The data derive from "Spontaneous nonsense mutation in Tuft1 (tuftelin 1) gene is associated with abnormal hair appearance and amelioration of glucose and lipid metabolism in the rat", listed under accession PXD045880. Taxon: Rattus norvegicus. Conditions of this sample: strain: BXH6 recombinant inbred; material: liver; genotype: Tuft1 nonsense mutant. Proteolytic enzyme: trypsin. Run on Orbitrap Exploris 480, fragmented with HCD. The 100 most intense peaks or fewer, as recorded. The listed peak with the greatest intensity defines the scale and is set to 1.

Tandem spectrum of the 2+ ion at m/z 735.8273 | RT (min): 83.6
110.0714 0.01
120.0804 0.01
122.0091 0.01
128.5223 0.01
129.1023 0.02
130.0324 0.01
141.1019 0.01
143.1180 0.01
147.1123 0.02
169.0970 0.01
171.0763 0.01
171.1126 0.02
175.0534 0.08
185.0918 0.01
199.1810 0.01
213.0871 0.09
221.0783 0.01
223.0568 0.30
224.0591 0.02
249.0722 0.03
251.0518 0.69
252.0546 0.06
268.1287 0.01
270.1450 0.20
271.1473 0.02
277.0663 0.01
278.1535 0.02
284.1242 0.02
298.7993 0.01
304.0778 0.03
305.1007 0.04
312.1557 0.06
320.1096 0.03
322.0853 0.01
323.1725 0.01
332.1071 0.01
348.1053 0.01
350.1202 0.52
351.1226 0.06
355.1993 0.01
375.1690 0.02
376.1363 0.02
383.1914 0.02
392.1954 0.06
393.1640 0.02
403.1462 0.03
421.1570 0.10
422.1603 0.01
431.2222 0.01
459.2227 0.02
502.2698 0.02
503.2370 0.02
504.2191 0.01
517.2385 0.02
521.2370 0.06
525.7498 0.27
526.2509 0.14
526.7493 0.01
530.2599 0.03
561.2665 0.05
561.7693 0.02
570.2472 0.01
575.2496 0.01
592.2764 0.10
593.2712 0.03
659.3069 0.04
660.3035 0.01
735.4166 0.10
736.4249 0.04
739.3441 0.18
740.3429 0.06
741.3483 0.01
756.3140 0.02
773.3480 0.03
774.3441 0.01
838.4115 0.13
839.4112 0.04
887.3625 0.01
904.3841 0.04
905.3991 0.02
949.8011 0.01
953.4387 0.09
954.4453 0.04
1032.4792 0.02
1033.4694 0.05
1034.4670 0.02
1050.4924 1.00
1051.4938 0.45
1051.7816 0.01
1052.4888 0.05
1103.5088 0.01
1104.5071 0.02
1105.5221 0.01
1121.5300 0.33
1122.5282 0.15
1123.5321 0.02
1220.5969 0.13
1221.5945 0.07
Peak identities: 147.1123 = y1 | 278.1535 = y2 | 392.1954 = y3 | 521.2370 = y4 | 592.2764 = y5 | 739.3441 = y6 | 838.4115 = y7 | 953.4387 = y8 | 1050.4924 = y9 | 525.7498 = y9^2 | 1121.5300 = y10 | 561.2665 = y10^2 | 1220.5969 = y11 | 251.0518 = b2 | 350.1202 = b3 | 421.1570 = b4 | 129.1023 = y1-H2O | 375.1690 = y3-NH3 | 575.2496 = y5-NH3 | 1032.4792 = y9-H2O | 1033.4694 = y9-NH3 | 517.2385 = y9-NH3^2 | 1103.5088 = y10-H2O | 1104.5071 = y10-NH3 | 332.1071 = b3-H2O | 403.1462 = b4-H2O | 223.0568 = a2 | 393.1640 = a4 | 141.1019 = int. AP-CO | 143.1180 = int. VA-CO | 169.0970 = int. AP | 171.1126 = int. VA | 185.0918 = int. PD-CO | 213.0871 = int. PD | 221.0783 = int. C[Methylthio]V-CO | 249.0722 = int. C[Methylthio]V | 284.1242 = int. APD | 312.1557 = int. PDV | 320.1096 = int. C[Methylthio]VA | 383.1914 = int. VAPD | 459.2227 = int. PDVF | 530.2599 = int. PDVFA | 659.3069 = int. PDVFAE | 120.0804 = imm. F | 224.0591 = a2+i | 252.0546 = b2+i | 351.1226 = b3+i | 422.1603 = b4+i | 526.2509 = y9^2+i | 526.7493 = y9^2+2i | 561.7693 = y10^2+i | 740.3429 = y6+i | 741.3483 = y6+2i | 839.4112 = y7+i | 954.4453 = y8+i | 1034.4670 = y9-NH3+i | 1051.4938 = y9+i | 1052.4888 = y9+2i | 1122.5282 = y10+i | 1123.5321 = y10+2i | 1221.5945 = y11+i
Best match: TC[Methylthio]VAPDVFAENMK (confidence 99%)
Modified residues: methylthio (MMTS) blocking on C2 | Elemental formula: C62H99N15O20S3 | Calculated monoisotopic mass: 1469.6353 Da | Explained intensity: 87% | Protein: Hydroxymethylglutaryl-CoA synthase, cytoplasmic (Hmgcs1, P17425) | Residues whose order the peaks leave open: T1-C2